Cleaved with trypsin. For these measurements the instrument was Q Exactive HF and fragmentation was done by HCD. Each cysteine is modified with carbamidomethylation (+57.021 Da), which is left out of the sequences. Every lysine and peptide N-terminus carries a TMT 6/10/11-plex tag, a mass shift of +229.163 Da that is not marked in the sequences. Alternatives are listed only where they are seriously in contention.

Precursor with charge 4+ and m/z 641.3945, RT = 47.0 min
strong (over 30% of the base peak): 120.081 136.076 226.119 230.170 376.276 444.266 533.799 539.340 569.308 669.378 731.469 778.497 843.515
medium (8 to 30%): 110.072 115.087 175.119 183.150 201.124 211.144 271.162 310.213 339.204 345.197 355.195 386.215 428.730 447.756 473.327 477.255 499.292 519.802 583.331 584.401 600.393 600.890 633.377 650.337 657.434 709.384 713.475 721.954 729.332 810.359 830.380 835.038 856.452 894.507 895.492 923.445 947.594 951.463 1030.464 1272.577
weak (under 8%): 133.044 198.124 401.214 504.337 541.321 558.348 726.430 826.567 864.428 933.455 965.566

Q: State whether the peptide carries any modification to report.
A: Negative.

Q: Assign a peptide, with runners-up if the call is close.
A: DVPQPQILELKPLEQK
Estimated confidence: 99%

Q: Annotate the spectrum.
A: y1 376.276, y2 504.337, y3 633.377, y5 843.515, y6++ 600.890, y7++ 657.434, y8++ 721.954, y9++ 778.497, y10++ 835.038, y12++ 947.594, b1 345.197, b2 444.266, b3 541.321, b4 669.378, int(PQI) 339.204, int(ELK) 600.393, int(LELK) 713.475, cleaved tag 230.170
Probably co-isolated: LLQFYAETCPAPER, charge 3, m/z 642.00; its peaks: y1 175.119, y3 401.214, y5 569.308, b3 584.401, y6 729.332, b4 731.469, y7 830.380, b6 965.566, y9 1030.464